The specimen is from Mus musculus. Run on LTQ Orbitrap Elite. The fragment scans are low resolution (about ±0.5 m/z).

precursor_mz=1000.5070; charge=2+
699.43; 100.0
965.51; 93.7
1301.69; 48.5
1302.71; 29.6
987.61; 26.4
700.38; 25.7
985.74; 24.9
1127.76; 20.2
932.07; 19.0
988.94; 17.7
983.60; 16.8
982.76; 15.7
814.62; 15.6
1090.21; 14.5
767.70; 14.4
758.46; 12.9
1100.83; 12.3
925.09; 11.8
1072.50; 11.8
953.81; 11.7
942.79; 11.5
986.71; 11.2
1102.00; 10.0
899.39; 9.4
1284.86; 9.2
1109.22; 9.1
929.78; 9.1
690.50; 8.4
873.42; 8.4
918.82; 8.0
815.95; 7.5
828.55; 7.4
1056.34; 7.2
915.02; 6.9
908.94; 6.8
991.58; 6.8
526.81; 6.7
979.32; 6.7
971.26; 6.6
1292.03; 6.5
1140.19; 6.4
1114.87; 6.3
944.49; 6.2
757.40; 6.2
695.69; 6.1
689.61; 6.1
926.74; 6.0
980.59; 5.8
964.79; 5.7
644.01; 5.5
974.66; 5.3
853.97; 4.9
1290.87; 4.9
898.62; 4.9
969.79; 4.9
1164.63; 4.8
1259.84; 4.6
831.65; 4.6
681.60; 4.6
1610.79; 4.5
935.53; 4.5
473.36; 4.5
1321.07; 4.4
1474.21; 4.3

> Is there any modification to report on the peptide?
Yes, the peptide bears cyclisation to pyroglutamate on the N-terminus.

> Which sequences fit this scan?
[-17.0265]-QILEENYGQKDPEKVAR
Confidence in the match: 0.99

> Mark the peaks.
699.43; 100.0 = y6
965.51; 93.7 = ?
1301.69; 48.5 = b11
1302.71; 29.6 = b11 isotope
987.61; 26.4 = ?
700.38; 25.7 = y6 isotope
985.74; 24.9 = ?
1127.76; 20.2 = y10
932.07; 19.0 = ?
988.94; 17.7 = ?
983.60; 16.8 = ?
982.76; 15.7 = ?
814.62; 15.6 = y7
1090.21; 14.5 = ?
767.70; 14.4 = y13++
758.46; 12.9 = y13-H2O++
1100.83; 12.3 = ?
925.09; 11.8 = ?
1072.50; 11.8 = ?
953.81; 11.7 = ?
942.79; 11.5 = y8
986.71; 11.2 = ?
1102.00; 10.0 = ?
899.39; 9.4 = ?
1284.86; 9.2 = ?
1109.22; 9.1 = ?
929.78; 9.1 = ?
690.50; 8.4 = ?
873.42; 8.4 = b7
918.82; 8.0 = ?
815.95; 7.5 = ?
828.55; 7.4 = ?
1056.34; 7.2 = ?
915.02; 6.9 = ?
908.94; 6.8 = ?
991.58; 6.8 = precursor-H2O++
526.81; 6.7 = ?
979.32; 6.7 = ?
971.26; 6.6 = ?
1292.03; 6.5 = ?
1140.19; 6.4 = ?
1114.87; 6.3 = ?
944.49; 6.2 = ?
757.40; 6.2 = ?
695.69; 6.1 = ?
689.61; 6.1 = ?
926.74; 6.0 = ?
980.59; 5.8 = ?
964.79; 5.7 = ?
644.01; 5.5 = ?
974.66; 5.3 = ?
853.97; 4.9 = ?
1290.87; 4.9 = y11
898.62; 4.9 = ?
969.79; 4.9 = ?
1164.63; 4.8 = ?
1259.84; 4.6 = ?
831.65; 4.6 = ?
681.60; 4.6 = y6-H2O
1610.79; 4.5 = ?
935.53; 4.5 = ?
473.36; 4.5 = y4
1321.07; 4.4 = ?
1474.21; 4.3 = ?

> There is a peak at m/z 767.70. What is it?
The peak at m/z 767.70 belongs to y13++, i.e. the last 13 residues (ENYGQKDPEKVAR), charge 2+.

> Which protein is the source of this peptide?
Farnesyl pyrophosphate synthase (Fdps, Q920E5), residues 284 to 300.